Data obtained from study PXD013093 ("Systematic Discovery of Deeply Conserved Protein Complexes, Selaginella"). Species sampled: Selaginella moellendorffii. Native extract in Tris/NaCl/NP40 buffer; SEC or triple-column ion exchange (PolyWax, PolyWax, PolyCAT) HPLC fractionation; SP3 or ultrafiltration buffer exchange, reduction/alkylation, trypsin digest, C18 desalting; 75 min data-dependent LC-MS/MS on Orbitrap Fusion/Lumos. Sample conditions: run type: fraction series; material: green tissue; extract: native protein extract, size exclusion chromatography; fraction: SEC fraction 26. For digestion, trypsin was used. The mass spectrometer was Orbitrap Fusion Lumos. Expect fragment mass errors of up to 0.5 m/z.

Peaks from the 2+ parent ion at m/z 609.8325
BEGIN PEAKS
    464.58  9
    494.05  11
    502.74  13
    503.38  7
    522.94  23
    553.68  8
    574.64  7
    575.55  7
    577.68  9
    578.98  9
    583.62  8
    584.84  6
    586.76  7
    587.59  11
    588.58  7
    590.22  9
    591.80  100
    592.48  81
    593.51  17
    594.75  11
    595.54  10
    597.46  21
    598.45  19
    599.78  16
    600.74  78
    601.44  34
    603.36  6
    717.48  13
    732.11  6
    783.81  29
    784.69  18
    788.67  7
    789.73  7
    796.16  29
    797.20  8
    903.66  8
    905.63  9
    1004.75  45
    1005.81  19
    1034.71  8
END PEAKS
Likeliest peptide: ITTDANEITIK
Est. probability: 99%
Runners-up: none found
PTMs: none
Molecular formula: C52H91N13O20
Theoretical neutral mass: 1217.6503 Da
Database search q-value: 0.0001
Matched peaks: 553.68: y10++ | 600.74: parent-H2O++ | 603.36: y5 | 717.48: y6 | 788.67: y7 | 903.66: y8 | 1004.75: y9 | 1005.81: y9 M+1